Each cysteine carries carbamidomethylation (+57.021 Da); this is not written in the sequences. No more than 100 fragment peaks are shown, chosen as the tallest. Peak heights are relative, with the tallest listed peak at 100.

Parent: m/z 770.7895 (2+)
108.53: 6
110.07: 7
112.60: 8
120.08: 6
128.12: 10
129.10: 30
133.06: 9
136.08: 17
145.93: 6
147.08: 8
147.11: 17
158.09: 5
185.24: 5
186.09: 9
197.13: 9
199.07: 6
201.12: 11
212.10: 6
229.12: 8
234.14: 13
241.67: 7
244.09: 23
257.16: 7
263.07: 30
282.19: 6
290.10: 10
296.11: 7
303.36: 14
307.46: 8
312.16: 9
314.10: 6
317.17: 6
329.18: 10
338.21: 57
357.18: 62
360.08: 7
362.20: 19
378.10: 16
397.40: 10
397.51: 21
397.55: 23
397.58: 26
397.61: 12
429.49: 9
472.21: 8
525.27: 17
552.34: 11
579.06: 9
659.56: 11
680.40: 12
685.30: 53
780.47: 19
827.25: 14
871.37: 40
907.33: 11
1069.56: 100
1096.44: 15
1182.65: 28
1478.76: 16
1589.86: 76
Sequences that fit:
1) M[Oxidation]DDEYWCYSQK	99%
Elemental formula: C66H89N15O24S2
Precursor mass error: -0.1 ppm
Precursor neutral mass: 1539.564 Da
Residues the ladder does not order: M1-D2, E4-Y5, S9-Q10
Fragment assignments: 129.10 -> y1-H2O; 136.08 -> immonium Y; 147.11 -> y1; 199.07 -> b2-CH4SO; 257.16 -> y2-H2O; 263.07 -> b2; 314.10 -> b3-CH4SO; 360.08 -> b3-H2O; 362.20 -> y3; 378.10 -> b3; 525.27 -> y4; 685.30 -> y5; 871.37 -> y6

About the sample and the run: The sample was sourced from Schistosoma mansoni. Conditions of this sample: material: esophageal fragment of adult worm; time: adult, 45 days after mouse infection. Proteins were proteolysed with trypsin. What were the spectra measured on? Q Exactive HF.